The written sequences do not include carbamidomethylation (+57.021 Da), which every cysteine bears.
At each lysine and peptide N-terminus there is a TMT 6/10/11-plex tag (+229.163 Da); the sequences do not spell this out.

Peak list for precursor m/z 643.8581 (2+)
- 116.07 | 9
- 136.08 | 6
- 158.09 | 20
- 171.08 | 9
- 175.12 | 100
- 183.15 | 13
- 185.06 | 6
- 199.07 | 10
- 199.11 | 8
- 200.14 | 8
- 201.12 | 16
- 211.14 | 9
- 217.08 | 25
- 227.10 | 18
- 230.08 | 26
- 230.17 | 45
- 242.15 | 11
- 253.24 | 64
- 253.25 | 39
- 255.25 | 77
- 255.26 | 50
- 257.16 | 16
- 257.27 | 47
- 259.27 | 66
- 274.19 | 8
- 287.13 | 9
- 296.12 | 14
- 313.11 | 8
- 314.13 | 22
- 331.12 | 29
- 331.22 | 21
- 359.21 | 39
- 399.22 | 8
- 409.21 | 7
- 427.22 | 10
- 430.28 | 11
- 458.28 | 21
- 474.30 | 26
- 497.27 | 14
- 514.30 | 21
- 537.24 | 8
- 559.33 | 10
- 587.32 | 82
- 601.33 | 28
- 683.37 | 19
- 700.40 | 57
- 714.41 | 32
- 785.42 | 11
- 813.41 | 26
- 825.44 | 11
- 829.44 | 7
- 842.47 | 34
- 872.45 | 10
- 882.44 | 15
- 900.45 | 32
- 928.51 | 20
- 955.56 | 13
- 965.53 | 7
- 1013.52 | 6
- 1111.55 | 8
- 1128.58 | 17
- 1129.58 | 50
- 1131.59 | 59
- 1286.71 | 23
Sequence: EVEPESLVR
Estimated probability: 99%
Share of listed intensity explained: 43% | Backbone bonds with an ion: 7 of 8 | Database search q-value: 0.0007 | Protein: sn-1-specific diacylglycerol lipase ABHD11 (MGAL_10B041969, A0A8B6G8P9)
Assigned peaks:
- 116.07 | 9 [?]
- 136.08 | 6 [?]
- 158.09 | 20 [y_1-NH3]
- 171.08 | 9 [?]
- 175.12 | 100 [y_1]
- 183.15 | 13 [?]
- 185.06 | 6 [?]
- 199.07 | 10 [?]
- 199.11 | 8 [?]
- 200.14 | 8 [?]
- 201.12 | 16 [?]
- 211.14 | 9 [?]
- 217.08 | 25 [?]
- 227.10 | 18 [?]
- 230.08 | 26 [?]
- 230.17 | 45 [intact tag]
- 242.15 | 11 [?]
- 253.24 | 64 [?]
- 253.25 | 39 [?]
- 255.25 | 77 [?]
- 255.26 | 50 [?]
- 257.16 | 16 [y_2-NH3]
- 257.27 | 47 [?]
- 259.27 | 66 [?]
- 274.19 | 8 [y_2]
- 287.13 | 9 [?]
- 296.12 | 14 [PES-H2O internal]
- 313.11 | 8 [?]
- 314.13 | 22 [PES internal]
- 331.12 | 29 [?]
- 331.22 | 21 [a_1]
- 359.21 | 39 [b_1]
- 399.22 | 8 [?]
- 409.21 | 7 [?]
- 427.22 | 10 [PESL internal]
- 430.28 | 11 [a_2]
- 458.28 | 21 [b_2]
- 474.30 | 26 [y_4]
- 497.27 | 14 [?]
- 514.30 | 21 [?]
- 537.24 | 8 [?]
- 559.33 | 10 [a_3]
- 587.32 | 82 [b_3]
- 601.33 | 28 [?]
- 683.37 | 19 [y_6-NH3]
- 700.40 | 57 [y_6]
- 714.41 | 32 [?]
- 785.42 | 11 [a_5]
- 813.41 | 26 [b_5]
- 825.44 | 11 [?]
- 829.44 | 7 [y_7]
- 842.47 | 34 [?]
- 872.45 | 10 [a_6]
- 882.44 | 15 [b_6-H2O]
- 900.45 | 32 [b_6]
- 928.51 | 20 [y_8]
- 955.56 | 13 [?]
- 965.53 | 7 [?]
- 1013.52 | 6 [b_7]
- 1111.55 | 8 [?]
- 1128.58 | 17 [?]
- 1129.58 | 50 [?]
- 1131.59 | 59 [?]
- 1286.71 | 23 [precursor]

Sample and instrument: The sample is from Mytilus galloprovincialis. Conditions of this sample: material: oocytes; multiplexed conditions: seawater control, DMSO 1.5 M, ethylene glycol 1.5 M, each cryoprotectant with flash freezing or monitored slow freezing; fraction: 1. Digestion of the proteins employed trypsin. Instrument | LTQ Orbitrap Elite.